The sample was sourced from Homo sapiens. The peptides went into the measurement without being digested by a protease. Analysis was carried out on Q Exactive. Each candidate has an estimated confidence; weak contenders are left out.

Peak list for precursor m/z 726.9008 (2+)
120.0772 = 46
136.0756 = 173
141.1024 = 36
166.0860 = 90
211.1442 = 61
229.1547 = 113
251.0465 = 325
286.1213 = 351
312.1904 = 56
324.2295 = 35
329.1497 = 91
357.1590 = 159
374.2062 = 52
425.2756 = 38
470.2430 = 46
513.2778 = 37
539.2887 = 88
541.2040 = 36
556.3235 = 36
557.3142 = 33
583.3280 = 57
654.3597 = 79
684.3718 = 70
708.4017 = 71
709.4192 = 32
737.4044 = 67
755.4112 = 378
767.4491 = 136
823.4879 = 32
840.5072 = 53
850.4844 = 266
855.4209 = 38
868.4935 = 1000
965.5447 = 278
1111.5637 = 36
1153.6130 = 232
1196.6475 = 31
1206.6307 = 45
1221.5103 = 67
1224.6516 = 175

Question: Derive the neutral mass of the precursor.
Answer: 1451.787 Da = 2 × (m/z − 1.00728).

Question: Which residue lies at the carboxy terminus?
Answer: Proline, P.

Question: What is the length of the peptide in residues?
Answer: 14 amino acid residues.

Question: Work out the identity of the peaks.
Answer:
- y2, 229.1547
- b3, 312.1904
- b4, 425.2756
- b5, 556.3235
- b6, 684.3718
- b7, 755.4112
- b8, 868.4935
- b9, 965.5447
- b11, 1153.6130
- b12, 1224.6516
- y2-H2O, 211.1442
- b7-H2O, 737.4044
- b8-H2O, 850.4844
- b12-H2O, 1206.6307
- a12, 1196.6475
- internal-PMG, 286.1213
- internal-PLL, 324.2295
- internal-PMGA, 357.1590
- internal-PMGAL, 470.2430
- internal-PLLMQ, 583.3280
- internal-PLLMQA, 654.3597

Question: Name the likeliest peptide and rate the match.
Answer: {"TPLLMQALPMGALP": 0.99}

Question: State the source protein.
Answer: HLA class II histocompatibility antigen gamma chain (CD74, P04233), residues 111 to 124.

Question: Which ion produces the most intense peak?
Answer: m/z 868.4935 represents b8, namely the first 8 residues (TPLLMQAL), charge 1+.

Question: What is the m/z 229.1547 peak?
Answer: The peak at m/z 229.1547 belongs to y2, i.e. the last 2 residues (LP), charge 1+.